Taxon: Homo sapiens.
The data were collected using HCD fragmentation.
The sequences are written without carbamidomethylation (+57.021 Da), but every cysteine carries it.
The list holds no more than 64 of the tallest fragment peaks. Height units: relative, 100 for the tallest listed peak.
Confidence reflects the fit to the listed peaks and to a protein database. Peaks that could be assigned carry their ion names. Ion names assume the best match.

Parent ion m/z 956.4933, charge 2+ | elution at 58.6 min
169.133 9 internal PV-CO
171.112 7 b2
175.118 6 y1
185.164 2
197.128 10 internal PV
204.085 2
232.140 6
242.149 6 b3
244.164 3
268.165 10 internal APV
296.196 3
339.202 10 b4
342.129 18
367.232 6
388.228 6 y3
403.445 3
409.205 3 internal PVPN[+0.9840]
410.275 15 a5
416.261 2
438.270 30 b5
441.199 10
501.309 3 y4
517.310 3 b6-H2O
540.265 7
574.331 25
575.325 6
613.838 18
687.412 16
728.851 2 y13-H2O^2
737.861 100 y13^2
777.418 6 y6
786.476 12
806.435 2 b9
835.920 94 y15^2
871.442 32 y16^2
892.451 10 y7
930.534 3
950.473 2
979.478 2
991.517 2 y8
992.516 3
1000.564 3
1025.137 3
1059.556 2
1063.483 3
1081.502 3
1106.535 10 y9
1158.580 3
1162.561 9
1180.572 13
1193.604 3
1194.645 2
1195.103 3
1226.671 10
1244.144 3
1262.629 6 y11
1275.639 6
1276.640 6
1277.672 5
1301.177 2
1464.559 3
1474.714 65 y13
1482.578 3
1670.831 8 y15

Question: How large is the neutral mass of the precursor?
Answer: 1910.972 Da, where the mass equals 2 times (m/z − 1.00728).

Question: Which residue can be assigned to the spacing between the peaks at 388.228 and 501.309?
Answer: Here the gap is 113.081, a match for leucine or isoleucine (L/I) with its residue mass of 113.084.

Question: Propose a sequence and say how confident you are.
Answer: GLAPVPN[+0.9840]GVDVDEFINVR
Match confidence: confident

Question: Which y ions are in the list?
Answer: y1, y3, y4, y6, y7, y8, y9, y11, y13, y15 and y16.

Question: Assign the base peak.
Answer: m/z 737.861 is labelled y13^2, which refers to the last 13 residues (PNGVDVDEFINVR), charge 2+.

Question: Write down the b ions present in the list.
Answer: b2, b3, b4, b5 and b9.

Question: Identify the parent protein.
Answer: Cadherin-8 (CDH8, P55286), residues 711 to 728.